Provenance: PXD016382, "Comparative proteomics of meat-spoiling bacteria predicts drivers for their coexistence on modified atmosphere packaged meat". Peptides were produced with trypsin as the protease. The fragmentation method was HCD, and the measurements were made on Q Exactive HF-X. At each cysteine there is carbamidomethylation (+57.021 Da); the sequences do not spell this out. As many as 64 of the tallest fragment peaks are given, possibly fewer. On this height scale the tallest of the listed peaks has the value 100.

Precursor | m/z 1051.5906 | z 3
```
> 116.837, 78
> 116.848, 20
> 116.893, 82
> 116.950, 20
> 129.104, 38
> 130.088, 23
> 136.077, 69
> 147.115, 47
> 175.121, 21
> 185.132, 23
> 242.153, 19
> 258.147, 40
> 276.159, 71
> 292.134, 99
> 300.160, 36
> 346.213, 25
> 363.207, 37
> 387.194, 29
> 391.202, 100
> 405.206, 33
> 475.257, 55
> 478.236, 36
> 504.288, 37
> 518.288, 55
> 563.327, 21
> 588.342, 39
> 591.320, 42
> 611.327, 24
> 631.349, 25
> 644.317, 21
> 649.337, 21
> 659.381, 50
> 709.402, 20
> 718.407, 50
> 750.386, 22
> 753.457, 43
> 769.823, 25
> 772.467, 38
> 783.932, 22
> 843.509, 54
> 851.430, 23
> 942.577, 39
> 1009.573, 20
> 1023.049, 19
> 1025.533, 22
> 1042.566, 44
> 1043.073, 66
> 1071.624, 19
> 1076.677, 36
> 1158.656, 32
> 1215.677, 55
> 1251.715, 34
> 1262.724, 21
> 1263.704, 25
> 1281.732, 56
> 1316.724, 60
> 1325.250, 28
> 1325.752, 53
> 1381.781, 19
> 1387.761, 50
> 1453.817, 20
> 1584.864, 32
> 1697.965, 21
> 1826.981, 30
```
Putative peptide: GAYVISPQAGEKPAGILIATGSEVALAIEAQK [near certain, 99%]
Chemical formula: C141H234N36O45 | Theoretical neutral mass: 3151.7129 Da | Bond coverage: 17 of 31 | Protein's organism: Carnobacterium maltaromaticum | Observed mass: 3151.750 Da
Peak assignments:
y1-H2O 129.104
y1-NH3 130.088
imm Y 136.077
y1 147.115
int. IA 185.132
y2-NH3 258.147
b3 292.134
int. EVA 300.160
y3 346.213
a4 363.207
int. SEVA 387.194
b4 391.202
y4 475.257
b5 504.288
a6 563.327
y5 588.342
b6 591.320
int. PQAGEK 611.327
y6 659.381
y7 772.467
y8 843.509
y9 942.577
y10 1071.624
y11 1158.656
y12 1215.677
y26++ 1281.732
y13 1316.724
y27++ 1325.250
y27++ 13C 1325.752
y28++ 1381.781
y14 1387.761
Likely interfering peptide: IGALANVVRDEITTMLEEK (2+, m/z 1051.58): b3 242.153, y2 276.159, y3 405.206, y4 518.288, y6 750.386, y7 851.430, b14 1453.817, b15 1584.864